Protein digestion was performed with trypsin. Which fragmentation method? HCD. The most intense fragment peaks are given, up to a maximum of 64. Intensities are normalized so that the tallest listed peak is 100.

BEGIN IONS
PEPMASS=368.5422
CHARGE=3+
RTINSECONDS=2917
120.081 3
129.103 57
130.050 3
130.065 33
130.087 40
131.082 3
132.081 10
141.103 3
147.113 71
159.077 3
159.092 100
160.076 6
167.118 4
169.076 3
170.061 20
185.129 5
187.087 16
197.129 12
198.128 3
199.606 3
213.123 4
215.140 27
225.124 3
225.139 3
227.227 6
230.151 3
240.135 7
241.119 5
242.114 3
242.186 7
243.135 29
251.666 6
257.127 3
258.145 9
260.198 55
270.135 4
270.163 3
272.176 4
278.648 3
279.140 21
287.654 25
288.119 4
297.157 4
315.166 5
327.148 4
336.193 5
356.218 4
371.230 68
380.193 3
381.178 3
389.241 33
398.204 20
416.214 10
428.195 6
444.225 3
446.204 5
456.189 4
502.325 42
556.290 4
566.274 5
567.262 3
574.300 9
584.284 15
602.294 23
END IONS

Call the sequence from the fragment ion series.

A precursor at m/z 368.5422 with charge 3+ means a neutral mass of 1102.605 Da.

y fragments, read from the C-terminus, starting with one water and one proton (19.018):
y1 147.113: +128.095 = K
y2 260.198: +113.085 = L/I
y3 389.241: +129.043 = E
y4 502.325: +113.084 = L/I
Difference between MH+ and the last y ion: 601.29 = a gap, left open

b ladder, read from the N-terminal end, beginning with a proton (1.007):
b2 258.145: +257.138 = a gap, perhaps E + K, or R + T
b3 315.166: +57.021 = G
b4 416.214: +101.048 = T
b5 602.294: +186.080 = W

Partial sequence: [257.138 Da]GTWLELK. Read L as L or I.

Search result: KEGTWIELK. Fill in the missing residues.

257.138 = KE (calculated 257.138)
Total: 1102.602 Da calculated, 1102.605 Da from the precursor.

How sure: 99%
What each peak is: 129.103 y1-H2O, 130.087 y1-NH3, 131.082 GT-CO internal, 147.113 y1, 159.077 GT internal, 159.092 imm. W, 199.606 b4-H2O++, 215.140 IE-CO internal, 225.124 IE-H2O internal, 230.151 a2, 240.135 b2-H2O, 241.119 b2-NH3, 242.186 y2-H2O, 243.135 IE internal, 251.666 y4++, 258.145 b2, 260.198 y2, 288.119 EGT internal, 297.157 b3-H2O, 315.166 b3, 336.193 y5-NH3++, 356.218 IEL internal, 371.230 y3-H2O, 389.241 y3, 398.204 b4-H2O, 416.214 b4, 502.325 y4, 574.300 a5, 584.284 b5-H2O, 602.294 b5